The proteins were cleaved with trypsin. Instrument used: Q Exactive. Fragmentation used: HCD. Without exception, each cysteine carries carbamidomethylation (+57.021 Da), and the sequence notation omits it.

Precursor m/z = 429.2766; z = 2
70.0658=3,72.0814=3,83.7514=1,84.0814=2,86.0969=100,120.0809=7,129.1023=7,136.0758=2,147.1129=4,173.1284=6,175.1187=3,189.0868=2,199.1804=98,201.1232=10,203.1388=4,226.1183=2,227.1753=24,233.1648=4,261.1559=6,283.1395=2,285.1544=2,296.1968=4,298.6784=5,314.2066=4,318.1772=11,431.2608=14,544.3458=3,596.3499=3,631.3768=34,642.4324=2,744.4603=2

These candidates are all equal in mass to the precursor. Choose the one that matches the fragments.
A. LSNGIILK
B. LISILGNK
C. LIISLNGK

LISILGNK, choice B. Ion matches (b and y): 3 for A, 9 for B and 6 for C.

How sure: 0.99
Assigned peaks: 84.08: immonium K-NH3, 86.10: immonium L/I, 129.10: y1-H2O, 147.11: y1, 173.13: internal IS-CO, 199.18: a2, 201.12: internal IS, 227.18: b2, 261.16: y2, 285.15: internal LGN, 296.20: b3-H2O, 314.21: b3, 318.18: y3, 431.26: y4, 544.35: y5, 631.38: y6, 744.46: y7